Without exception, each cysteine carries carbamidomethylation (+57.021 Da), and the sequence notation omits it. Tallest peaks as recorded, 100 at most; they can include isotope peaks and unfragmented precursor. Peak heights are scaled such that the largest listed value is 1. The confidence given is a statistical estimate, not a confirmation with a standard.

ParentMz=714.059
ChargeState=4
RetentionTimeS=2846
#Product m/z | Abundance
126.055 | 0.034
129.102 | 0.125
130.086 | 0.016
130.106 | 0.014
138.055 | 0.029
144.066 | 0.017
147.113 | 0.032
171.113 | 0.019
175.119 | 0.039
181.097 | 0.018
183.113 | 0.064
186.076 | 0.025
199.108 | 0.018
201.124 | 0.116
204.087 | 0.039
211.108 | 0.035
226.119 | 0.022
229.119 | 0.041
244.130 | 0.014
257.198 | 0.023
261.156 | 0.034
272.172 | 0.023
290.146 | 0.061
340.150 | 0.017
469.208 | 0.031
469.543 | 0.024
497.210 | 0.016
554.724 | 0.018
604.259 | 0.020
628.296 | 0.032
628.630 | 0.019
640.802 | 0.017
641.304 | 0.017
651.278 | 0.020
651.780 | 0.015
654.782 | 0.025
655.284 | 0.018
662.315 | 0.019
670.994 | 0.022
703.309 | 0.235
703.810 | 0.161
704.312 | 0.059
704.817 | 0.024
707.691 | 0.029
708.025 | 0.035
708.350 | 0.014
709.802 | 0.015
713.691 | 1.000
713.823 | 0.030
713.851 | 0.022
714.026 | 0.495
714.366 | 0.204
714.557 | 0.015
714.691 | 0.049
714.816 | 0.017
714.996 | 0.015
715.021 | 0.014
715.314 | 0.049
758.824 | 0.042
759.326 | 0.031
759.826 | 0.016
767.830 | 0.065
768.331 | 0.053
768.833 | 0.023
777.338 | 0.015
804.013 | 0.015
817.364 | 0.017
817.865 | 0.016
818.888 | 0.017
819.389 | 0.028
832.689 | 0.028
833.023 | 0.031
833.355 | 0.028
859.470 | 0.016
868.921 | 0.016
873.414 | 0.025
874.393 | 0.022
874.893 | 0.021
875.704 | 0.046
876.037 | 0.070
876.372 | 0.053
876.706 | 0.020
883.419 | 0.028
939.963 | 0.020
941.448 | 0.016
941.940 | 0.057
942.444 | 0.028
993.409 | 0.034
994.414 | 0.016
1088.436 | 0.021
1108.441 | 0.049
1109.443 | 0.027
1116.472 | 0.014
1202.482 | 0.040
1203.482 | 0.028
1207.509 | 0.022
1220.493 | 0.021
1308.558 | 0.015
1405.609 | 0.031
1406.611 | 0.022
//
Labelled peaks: {"171.113": "PT-CO internal", "175.119": "y(1)", "181.097": "PT-H2O internal", "199.108": "PT internal", "201.124": "a(2)", "211.108": "b(2)-H2O", "229.119": "b(2)", "244.130": "DK internal", "290.146": "y(2)", "340.150": "b(3)-H2O", "469.208": "y(12)(3+)", "469.543": "y(12)(3+) isotope", "497.210": "y(8)(2+)", "554.724": "y(9)(2+)", "604.259": "y(10)(2+)", "651.278": "b(12)-H2O(2+)", "651.780": "b(12)-H2O(2+) isotope", "654.782": "y(11)(2+)", "655.284": "y(11)(2+) isotope", "662.315": "y(5)", "703.309": "y(12)(2+)", "703.810": "y(12)(2+) isotope", "704.312": "y(12)(2+) 2nd isotope", "704.817": "y(12)(2+) 3rd isotope", "709.802": "precursor-NH3(4+)", "758.824": "y(13)-H2O(2+)", "759.326": "y(13)-H2O(2+) isotope", "759.826": "y(13)-H2O(2+) 2nd isotope", "767.830": "y(13)(2+)", "768.331": "y(13)(2+) isotope", "768.833": "y(13)(2+) 2nd isotope", "777.338": "y(6)", "817.364": "y(14)(2+)", "817.865": "y(14)(2+) isotope", "832.689": "y(22)(3+)", "833.023": "y(22)(3+) isotope", "833.355": "y(22)(3+) 2nd isotope", "874.393": "y(15)(2+)", "874.893": "y(15)(2+) isotope", "875.704": "y(23)(3+)", "876.037": "y(23)(3+) isotope", "876.372": "y(23)(3+) 2nd isotope", "876.706": "y(23)(3+) 3rd isotope", "993.409": "y(8)", "994.414": "y(8) isotope", "1088.436": "b(10)-H2O", "1108.441": "y(9)", "1109.443": "y(9) isotope", "1202.482": "b(11)-H2O", "1203.482": "b(11)-H2O isotope", "1207.509": "y(10)", "1220.493": "b(11)", "1308.558": "y(11)", "1405.609": "y(12)", "1406.611": "y(12) isotope"}
Best candidate: EVESSDKDSENVEPTVDSEDKEDDR, 0.99
Molecular formula: C112H177N31O56 | Explained intensity: 41% | Cleavages seen: 14 of 24 | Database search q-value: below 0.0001 | Source protein: PWWP domain-containing protein (733136, A0A8R2GB75) | Taxon: Bombyx mori | Precursor neutral mass: 2852.207 Da | Order taken from the database: E1-V2, S4-E10, S18-E19, K21-D23

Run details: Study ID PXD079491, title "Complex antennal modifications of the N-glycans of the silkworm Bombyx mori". The sample was taken from Bombyx mori. Sample conditions: extract: HILIC glycopeptide enrichment, trypsin in-solution digest. Protease: trypsin. The peptide ions were fragmented by HCD; the mass spectrometer was Q Exactive HF.